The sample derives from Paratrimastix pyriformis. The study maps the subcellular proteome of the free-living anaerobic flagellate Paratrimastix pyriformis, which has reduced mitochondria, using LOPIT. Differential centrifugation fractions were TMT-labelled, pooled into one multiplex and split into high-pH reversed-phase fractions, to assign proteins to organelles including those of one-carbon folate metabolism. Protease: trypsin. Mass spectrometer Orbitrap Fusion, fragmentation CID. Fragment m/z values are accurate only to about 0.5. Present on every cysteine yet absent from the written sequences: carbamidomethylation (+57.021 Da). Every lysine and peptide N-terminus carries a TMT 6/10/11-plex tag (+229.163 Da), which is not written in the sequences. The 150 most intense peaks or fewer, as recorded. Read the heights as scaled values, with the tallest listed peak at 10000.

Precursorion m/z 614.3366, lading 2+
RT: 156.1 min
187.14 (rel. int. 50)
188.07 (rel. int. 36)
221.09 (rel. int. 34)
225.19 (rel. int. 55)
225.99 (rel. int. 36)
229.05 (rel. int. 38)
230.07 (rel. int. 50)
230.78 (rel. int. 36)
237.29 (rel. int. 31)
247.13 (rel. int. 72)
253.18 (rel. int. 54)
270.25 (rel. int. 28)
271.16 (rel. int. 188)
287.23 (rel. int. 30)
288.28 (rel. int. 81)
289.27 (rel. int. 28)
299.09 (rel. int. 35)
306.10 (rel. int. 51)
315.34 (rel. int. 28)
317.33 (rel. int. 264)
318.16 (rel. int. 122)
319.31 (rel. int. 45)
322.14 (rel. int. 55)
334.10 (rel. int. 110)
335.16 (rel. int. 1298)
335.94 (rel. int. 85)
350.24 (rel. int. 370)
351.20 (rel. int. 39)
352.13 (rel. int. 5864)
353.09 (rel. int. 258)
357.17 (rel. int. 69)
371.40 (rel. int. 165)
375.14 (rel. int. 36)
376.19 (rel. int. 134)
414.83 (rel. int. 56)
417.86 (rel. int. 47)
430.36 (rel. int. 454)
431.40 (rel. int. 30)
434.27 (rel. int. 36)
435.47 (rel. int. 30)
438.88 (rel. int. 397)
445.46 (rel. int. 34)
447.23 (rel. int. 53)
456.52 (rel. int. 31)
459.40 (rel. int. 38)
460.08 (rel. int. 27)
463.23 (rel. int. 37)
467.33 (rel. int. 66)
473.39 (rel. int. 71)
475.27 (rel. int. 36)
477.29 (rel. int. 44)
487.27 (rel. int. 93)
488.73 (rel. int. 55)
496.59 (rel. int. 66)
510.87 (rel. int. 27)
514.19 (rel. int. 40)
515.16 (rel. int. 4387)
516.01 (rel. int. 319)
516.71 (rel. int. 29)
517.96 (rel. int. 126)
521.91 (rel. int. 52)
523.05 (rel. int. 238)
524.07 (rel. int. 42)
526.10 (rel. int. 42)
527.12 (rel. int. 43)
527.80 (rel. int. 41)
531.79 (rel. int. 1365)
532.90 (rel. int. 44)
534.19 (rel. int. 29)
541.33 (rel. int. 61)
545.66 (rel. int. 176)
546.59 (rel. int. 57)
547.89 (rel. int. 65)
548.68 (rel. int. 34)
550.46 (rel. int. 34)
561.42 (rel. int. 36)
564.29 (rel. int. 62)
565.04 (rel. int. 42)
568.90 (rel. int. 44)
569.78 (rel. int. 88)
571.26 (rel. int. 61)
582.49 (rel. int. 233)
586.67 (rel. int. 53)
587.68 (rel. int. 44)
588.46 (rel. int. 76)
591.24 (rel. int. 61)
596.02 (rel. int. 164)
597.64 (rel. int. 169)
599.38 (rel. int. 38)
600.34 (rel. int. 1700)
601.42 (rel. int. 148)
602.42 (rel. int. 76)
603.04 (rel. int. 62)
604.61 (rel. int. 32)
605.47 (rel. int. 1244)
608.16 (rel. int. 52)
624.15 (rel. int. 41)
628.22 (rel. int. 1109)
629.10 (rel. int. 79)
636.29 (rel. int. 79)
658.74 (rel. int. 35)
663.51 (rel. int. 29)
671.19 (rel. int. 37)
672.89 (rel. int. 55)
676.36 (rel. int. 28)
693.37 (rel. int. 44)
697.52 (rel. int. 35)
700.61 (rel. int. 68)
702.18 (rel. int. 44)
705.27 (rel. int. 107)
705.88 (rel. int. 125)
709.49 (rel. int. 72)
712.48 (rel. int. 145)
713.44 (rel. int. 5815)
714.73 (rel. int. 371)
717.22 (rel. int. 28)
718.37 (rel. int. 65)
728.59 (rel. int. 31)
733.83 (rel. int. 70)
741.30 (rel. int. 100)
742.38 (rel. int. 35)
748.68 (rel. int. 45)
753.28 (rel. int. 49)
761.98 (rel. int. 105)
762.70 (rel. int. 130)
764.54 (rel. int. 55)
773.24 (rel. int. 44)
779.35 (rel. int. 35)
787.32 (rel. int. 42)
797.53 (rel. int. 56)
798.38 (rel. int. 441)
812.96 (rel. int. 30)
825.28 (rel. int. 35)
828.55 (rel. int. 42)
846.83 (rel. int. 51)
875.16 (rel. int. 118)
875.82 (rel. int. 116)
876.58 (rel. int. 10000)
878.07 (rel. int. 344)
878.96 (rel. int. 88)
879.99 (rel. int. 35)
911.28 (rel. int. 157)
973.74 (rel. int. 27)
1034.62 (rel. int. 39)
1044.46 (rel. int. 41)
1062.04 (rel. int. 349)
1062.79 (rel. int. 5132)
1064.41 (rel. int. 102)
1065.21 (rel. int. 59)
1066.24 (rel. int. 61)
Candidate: SIGLLYWM[+15.9949]
Probability: 0.99
Precursor mass error: +1.2 ppm | Share of listed intensity explained: 78% | Protein match: Small ribosomal subunit protein uS2 (PAPYR_6278, A0ABQ8UFG5) | Protein's organism: Paratrimastix pyriformis | Neutral mass: 1226.659 Da | Cleavage: one end was not made by the enzyme | Residues the ladder does not order: G3-L4
Fragment ions:
mz,ion
876.58,b(6)
352.13,y(2)
713.44,b(5)
1062.79,b(7)
515.16,y(3)
600.34,b(4)
335.16,y(2)-NH3
605.47,p-H2O 2+
628.22,y(4)
430.36,b(2)
798.38,y(6)
516.01,y(3) M+1
317.33,b(1)
353.09,y(2) M+1
582.49,b(4)-H2O
601.42,b(4) M+1
629.10,y(4) M+1
431.40,b(2) M+1